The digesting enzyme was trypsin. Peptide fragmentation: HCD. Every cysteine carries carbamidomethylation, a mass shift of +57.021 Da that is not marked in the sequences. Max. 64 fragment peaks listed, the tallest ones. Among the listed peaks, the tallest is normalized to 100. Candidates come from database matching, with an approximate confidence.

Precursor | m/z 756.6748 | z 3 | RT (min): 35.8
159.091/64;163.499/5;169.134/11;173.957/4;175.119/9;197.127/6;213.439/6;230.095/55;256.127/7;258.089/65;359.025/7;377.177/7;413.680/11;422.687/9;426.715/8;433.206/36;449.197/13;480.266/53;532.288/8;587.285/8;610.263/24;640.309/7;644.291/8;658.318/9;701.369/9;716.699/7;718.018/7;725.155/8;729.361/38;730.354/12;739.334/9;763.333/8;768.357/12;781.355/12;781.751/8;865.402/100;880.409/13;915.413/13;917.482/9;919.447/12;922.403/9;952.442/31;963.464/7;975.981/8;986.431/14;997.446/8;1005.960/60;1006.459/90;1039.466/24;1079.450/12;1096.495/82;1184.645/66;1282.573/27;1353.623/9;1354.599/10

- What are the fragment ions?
  175.119  y1
480.266  y4
768.357  y6
865.402  y7
433.206  y7^2
952.442  y8
1039.466  y9
1096.495  y10
1282.573  y11
1353.623  y12
880.409  y16^2
1005.960  y19^2
258.089  b2
610.263  b6
915.413  b9
986.431  b10
1079.450  y10-NH3
997.446  y19-NH3^2
739.334  b7-H2O
230.095  a2
256.127  int. PGT
587.285  int. PPGTFS
159.091  W immonium
1006.459  y19^2 isotope

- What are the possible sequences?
  PCPPGTFSAAWGSSPCQPHAR (confident)

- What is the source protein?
  Tumor necrosis factor receptor superfamily member 19L (RELT, Q969Z4), residues 50 to 70.

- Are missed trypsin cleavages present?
  There are none.